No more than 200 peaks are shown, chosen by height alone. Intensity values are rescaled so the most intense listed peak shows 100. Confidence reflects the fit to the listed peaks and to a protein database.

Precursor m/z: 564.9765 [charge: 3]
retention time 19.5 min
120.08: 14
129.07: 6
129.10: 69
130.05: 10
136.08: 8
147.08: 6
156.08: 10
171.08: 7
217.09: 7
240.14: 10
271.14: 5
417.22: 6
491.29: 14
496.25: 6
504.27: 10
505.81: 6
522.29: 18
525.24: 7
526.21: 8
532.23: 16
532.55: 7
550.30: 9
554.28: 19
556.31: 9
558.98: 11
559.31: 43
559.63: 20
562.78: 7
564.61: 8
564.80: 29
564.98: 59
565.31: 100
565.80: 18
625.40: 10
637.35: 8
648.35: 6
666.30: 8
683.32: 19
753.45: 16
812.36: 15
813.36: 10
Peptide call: ELRLLQKEEHRNQ
P(correct): 0.99
Error: +0.6 ppm | Backbone bonds with an ion: 7 of 12 | Protein match: Serine/threonine-protein kinase 10 (STK10, O94804) | Organism: Homo sapiens | Observed mass: 1691.908 Da
Fragment annotation: {"147.08": "y1 +Q", "417.22": "y3 +RN", "554.28": "y4 +H", "683.32": "y5 +E", "812.36": "y6 +E", "625.40": "b5", "753.45": "b6 +Q", "505.81": "b8(2+) +KE", "130.05": "y1-NH3", "666.30": "y5-NH3", "558.98": "parent-H2O(3+)", "559.31": "parent-NH3(3+)", "813.36": "y6+i"}

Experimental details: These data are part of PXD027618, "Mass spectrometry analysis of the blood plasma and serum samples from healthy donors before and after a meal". Species: Homo sapiens. These are peptides measured without any protease digest. Run on Q Exactive HF.